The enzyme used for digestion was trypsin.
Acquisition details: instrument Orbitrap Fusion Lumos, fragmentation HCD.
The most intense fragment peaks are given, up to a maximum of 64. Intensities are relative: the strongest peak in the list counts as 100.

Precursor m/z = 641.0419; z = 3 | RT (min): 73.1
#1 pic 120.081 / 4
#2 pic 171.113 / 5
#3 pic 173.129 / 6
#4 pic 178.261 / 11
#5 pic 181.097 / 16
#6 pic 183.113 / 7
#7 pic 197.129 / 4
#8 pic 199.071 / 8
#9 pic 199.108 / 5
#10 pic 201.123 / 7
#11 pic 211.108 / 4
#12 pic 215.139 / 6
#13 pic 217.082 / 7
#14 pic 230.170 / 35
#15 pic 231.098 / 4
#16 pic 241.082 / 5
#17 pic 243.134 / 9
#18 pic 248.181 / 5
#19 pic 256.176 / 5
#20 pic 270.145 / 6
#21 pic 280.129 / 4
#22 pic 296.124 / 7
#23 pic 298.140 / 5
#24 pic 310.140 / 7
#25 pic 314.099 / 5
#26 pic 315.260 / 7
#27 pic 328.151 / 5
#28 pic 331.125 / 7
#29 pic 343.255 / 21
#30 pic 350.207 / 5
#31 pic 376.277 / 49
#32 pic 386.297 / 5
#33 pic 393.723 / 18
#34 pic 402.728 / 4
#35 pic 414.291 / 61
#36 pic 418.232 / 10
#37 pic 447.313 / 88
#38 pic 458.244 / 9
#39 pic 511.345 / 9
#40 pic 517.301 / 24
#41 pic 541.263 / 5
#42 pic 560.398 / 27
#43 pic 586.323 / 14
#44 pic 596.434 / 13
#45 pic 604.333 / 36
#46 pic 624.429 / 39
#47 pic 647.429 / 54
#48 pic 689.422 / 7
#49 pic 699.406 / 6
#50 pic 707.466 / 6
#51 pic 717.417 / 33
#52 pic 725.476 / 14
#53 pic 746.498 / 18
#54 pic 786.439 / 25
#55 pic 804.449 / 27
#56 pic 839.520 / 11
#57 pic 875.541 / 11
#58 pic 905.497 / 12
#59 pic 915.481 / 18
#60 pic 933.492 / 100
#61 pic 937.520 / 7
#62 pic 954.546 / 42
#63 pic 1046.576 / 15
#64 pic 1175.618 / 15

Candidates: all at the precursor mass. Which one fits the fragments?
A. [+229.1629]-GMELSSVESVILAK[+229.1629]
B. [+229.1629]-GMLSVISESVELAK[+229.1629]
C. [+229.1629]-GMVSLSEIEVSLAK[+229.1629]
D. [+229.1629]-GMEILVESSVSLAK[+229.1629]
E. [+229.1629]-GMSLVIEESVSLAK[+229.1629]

Best fit: C
b and y ions matched: 5 for A, 7 for B, 14 for C, 7 for D and 8 for E.

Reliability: secure, 99%
Peak annotations: y1 = 376.277 | y2 = 447.313 | y3 = 560.398 | y4 = 647.429 | y5 = 746.498 | y6 = 875.541 | b2 = 418.232 | b3 = 517.301 | b4 = 604.333 | b5 = 717.417 | b6 = 804.449 | b7 = 933.492 | b8 = 1046.576 | b9 = 1175.618 | b4-H2O = 586.323 | b5-H2O = 699.406 | b6-H2O = 786.439 | b7-H2O = 915.481 | a5 = 689.422 | a7 = 905.497 | int SL-CO = 173.129 | int SL-H2O = 183.113 | int SE-H2O = 199.071 | int SL = 201.123 | int EI-CO = 215.139 | int SE = 217.082 | int EI = 243.134 | intact tag = 230.170